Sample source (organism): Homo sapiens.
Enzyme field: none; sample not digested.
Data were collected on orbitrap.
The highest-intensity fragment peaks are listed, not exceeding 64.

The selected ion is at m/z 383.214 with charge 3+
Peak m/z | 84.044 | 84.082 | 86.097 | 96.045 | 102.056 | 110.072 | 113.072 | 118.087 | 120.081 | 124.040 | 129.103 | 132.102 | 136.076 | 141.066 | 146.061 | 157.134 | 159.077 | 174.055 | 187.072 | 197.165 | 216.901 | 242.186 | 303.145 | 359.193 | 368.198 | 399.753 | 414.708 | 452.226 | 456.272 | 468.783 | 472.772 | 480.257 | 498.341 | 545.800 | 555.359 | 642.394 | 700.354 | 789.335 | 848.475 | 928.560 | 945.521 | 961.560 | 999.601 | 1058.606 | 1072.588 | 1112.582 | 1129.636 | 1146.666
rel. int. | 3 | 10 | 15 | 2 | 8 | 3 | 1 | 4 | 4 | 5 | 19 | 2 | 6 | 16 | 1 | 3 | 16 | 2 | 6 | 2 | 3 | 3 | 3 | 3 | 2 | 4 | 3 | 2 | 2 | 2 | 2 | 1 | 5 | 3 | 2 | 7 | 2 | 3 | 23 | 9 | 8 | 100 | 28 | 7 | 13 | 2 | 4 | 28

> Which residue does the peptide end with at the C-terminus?
Leucine or isoleucine, symbol L/I.

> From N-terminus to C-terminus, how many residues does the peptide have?
The peptide has 10 residues.

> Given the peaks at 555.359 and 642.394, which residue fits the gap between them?
For a gap of 87.035, the match is serine (S), with residue mass 87.032.

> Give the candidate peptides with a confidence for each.
GEYRSGPRLI (confidence 99%)

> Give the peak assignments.
84.04: imm(E-H2O), 86.10: imm(L/I), 102.06: imm(E), 132.10: y1, 136.08: imm(Y), 159.08: a2, 187.07: b2, 399.75: y7²⁺, 452.23: b8²⁺, 472.77: y8-NH3²⁺, 498.34: y4, 545.80: y9²⁺, 555.36: y5, 642.39: y6, 961.56: y8, 1072.59: y9-H2O

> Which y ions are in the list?
y1, y4, y5, y6, y7, y8 and y9.

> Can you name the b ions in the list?
b2 and b8.

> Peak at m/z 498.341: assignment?
Identity of m/z 498.341: y4 - the last 4 residues (PRLI), charge 1+.